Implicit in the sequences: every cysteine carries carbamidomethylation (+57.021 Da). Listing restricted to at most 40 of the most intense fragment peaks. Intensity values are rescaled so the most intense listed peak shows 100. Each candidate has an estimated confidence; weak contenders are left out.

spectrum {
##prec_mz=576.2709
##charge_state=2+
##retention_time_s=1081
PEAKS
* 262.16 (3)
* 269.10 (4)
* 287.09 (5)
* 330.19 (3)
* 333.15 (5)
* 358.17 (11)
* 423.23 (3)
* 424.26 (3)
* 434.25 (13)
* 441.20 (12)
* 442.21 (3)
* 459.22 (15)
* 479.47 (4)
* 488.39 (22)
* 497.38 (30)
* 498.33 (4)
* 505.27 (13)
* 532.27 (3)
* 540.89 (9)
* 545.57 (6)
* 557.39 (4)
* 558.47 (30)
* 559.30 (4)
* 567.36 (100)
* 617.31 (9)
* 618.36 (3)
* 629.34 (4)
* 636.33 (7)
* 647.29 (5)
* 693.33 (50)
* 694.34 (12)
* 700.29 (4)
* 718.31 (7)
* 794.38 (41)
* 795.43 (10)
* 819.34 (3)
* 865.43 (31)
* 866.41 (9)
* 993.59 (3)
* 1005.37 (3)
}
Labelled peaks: 262.16 (y2) | 333.15 (y3) | 434.25 (y4) | 505.27 (y5) | 636.33 (y6) | 693.33 (y7) | 794.38 (y8) | 865.43 (y9) | 993.59 (y10) | 497.38 (y10++) | 540.89 (y11++) | 287.09 (b3) | 358.17 (b4) | 459.22 (b5) | 647.29 (b7) | 718.31 (b8) | 819.34 (b9) | 1005.37 (b11) | 269.10 (b3-H2O) | 441.20 (b5-H2O) | 629.34 (b7-H2O) | 700.29 (b8-H2O) | 330.19 (a4) | 567.36 (parent-H2O++) | 694.34 (y7 iso1) | 795.43 (y8 iso1) | 866.41 (y9 iso1)
Proposed peptides: {"ASQATGMATADK": "99%"}
Modifications: none; Molecular formula: C45H78N14O19S; Intensity explained: 81%; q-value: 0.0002

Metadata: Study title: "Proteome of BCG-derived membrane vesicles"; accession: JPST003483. Source species: Mycobacterium tuberculosis variant bovis BCG. Conditions of this sample: strain: BCG; material: membrane vesicles; extract: SDS-PAGE in-gel tryptic digest. Digested with trypsin. For these measurements the instrument was LTQ Orbitrap Velos Pro. Fragment masses are of low resolution, good to about 0.5 m/z.